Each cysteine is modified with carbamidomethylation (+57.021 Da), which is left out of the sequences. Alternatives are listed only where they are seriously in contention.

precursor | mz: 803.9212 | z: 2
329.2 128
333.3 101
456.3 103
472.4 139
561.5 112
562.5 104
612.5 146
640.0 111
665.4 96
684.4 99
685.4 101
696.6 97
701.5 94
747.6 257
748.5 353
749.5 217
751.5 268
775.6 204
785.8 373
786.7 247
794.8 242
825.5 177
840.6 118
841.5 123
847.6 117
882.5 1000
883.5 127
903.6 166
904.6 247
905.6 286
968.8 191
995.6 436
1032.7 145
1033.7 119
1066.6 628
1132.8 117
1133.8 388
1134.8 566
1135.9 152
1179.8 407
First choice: SQLVIAIGCTGGQHR[+10.0083]
Estimated probability: 99%
Other possibilities: n/a
Theoretical neutral mass: 1605.8285 Da
Explained intensity: 37%
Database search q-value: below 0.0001
Organism: Staphylococcus aureus
Precursor neutral mass: 1605.828 Da
Identified fragments:
882.5: y_8
1066.6: y_10
995.6: y_9
1179.8: y_11
825.5: y_7
612.5: b_6
329.2: b_3
883.5: y_8 isotope
640.0: y_12++
696.6: y_13++
665.4: y_6

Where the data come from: In terms of species, the sample is from Staphylococcus aureus subsp. aureus str. Newman. Experimental condition: strain: Newman; material: cells; medium: chemically defined medium without methionine; treatment: methionine addition after methionine deprivation; dose: 10 mM methionine. Digestion: trypsin. Expect fragment mass errors of up to 0.5 m/z.